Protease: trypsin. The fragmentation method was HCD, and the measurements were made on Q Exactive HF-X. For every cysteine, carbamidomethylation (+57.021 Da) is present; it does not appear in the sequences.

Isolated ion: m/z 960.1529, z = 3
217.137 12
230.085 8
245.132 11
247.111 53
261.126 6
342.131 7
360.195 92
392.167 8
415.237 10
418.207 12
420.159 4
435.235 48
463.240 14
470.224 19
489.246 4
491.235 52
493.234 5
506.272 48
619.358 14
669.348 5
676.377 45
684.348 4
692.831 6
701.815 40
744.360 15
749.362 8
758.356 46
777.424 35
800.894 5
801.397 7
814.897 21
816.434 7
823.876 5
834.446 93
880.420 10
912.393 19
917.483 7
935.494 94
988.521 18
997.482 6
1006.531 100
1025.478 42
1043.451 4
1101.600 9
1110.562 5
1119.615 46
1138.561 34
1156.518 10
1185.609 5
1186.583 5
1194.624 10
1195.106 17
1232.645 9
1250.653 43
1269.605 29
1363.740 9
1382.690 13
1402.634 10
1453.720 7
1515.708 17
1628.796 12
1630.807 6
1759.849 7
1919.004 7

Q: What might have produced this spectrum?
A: VM(ox)LMPEDKPETDLIMIATGTGIAPYR
Probability correct: 99%

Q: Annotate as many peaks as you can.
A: y3 = 435.235, y4 = 506.272, y5 = 619.358, y6 = 676.377, y7 = 777.424, y8 = 834.446, y9 = 935.494, y10 = 1006.531, y11 = 1119.615, y12 = 1250.653, y13 = 1363.740, y18 = 1919.004, b2 = 247.111, b3 = 360.195, b4 = 491.235, b12 = 1402.634, b12^2+ = 701.815, b13 = 1515.708, b13^2+ = 758.356, b14 = 1628.796, b14^2+ = 814.897, b15^2+ = 880.420, y3-NH3 = 418.207, y4-NH3 = 489.246, y8-H2O = 816.434, y9-H2O = 917.483, y10-H2O = 988.521, y11-H2O = 1101.600, y12-H2O = 1232.645, y22-H2O^2+ = 1185.609, a4 = 463.240, int. LM-CO = 217.137, int. LM = 245.132, int. M(ox)L = 261.126, int. PED = 342.131, int. M(ox)LM = 392.167, int. PEDK = 470.224, int. PETDLI = 669.348

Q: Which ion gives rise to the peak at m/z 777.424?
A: It is y7 at m/z 777.424: the last 7 residues (TGIAPYR), charge 1+.

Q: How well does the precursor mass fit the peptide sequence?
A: Compared with the calculated m/z (960.1515), the error amounts to +1.5 ppm.

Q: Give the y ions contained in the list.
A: y3, y4, y5, y6, y7, y8, y9, y10, y11, y12, y13 and y18.